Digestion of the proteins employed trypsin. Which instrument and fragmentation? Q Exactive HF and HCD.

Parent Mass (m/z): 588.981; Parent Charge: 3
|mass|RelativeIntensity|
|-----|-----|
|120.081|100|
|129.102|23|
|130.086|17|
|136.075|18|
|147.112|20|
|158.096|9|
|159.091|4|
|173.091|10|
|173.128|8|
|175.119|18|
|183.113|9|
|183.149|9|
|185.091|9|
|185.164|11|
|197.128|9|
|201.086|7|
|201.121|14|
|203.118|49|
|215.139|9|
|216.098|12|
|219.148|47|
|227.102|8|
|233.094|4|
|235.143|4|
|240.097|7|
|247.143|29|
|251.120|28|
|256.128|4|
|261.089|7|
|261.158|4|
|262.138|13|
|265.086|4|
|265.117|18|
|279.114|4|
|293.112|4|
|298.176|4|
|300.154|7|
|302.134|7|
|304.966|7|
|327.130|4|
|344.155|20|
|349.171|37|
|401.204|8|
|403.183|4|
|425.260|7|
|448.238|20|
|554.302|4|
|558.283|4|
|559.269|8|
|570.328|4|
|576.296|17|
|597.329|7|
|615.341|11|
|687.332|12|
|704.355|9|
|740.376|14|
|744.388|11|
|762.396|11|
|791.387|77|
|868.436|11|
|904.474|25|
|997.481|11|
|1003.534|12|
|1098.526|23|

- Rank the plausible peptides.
  VFLTTAEVISQQVSDK (99%)

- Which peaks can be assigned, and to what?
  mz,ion
120.081,immonium F
129.102,y1-H2O
130.086,y1-NH3
147.112,y1
173.091,int TA
173.128,int IS-CO
183.113,int IS-H2O
197.128,int LT-H2O
201.086,int AE
201.121,int IS
215.139,int LT
216.098,int SQ
219.148,a2
247.143,b2
261.158,int FL
262.138,y2
300.154,int AEV
302.134,int TAE
344.155,int SQQ
349.171,y3
401.204,int TAEV
403.183,int TTAE
448.238,y4
558.283,y5-H2O
559.269,y5-NH3
576.296,y5
615.341,b6-H2O
687.332,y6-NH3
704.355,y6
744.388,b7-H2O
762.396,b7
791.387,y7
904.474,y8
1003.534,y9
Further peaks fit a co-eluting peptide: FMEYVTEQWELHR/3 at m/z 589.94, with y1 175.119, b2 279.114, y3 425.260, y4 554.302, y5 740.376, y6 868.436, y7 997.481, y8 1098.526